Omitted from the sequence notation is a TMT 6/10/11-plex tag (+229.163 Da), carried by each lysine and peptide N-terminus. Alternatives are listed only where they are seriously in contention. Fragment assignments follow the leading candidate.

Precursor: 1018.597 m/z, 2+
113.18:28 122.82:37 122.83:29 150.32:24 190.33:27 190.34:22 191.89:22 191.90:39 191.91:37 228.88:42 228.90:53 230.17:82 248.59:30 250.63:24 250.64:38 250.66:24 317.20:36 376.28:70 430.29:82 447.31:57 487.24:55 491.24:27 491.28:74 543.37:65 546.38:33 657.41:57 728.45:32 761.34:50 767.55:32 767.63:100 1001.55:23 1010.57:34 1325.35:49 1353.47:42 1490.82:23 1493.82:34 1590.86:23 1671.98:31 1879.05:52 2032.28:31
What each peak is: cleaved tag 230.17; b1 317.20; y1 376.28; b2 430.29; y2 447.31; b3 543.37; y3 546.38; b4 657.41; b5 728.45; b8 1001.55; b12 1490.82; y12 1493.82
Proposed sequence: SLINAGESFQTLVAK
Probability correct: 99%
PTMs: only the fixed ones
Chemical formula: C86[13C]8H156N20[15N]2O27
Calculated monoisotopic mass: 2035.1719 Da
Matched intensity: 36%
Bond coverage: 9 of 14
Cleavage: one end was not made by the enzyme

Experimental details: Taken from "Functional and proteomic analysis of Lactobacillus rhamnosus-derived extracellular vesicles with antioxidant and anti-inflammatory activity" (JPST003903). The sample is from Lacticaseibacillus rhamnosus. Sample conditions: strain: BS-Pro-8 (KCTC 15876BP); material: bacterial vesicles (extracellular vesicles and cell-derived vesicles, pooled); method: TMT 6-plex, nano-LC C18, Orbitrap Exploris 480; tmt channels: extracellular vesicles and cell-derived vesicles. Protein digestion was performed with trypsin. Dissociation method: HCD.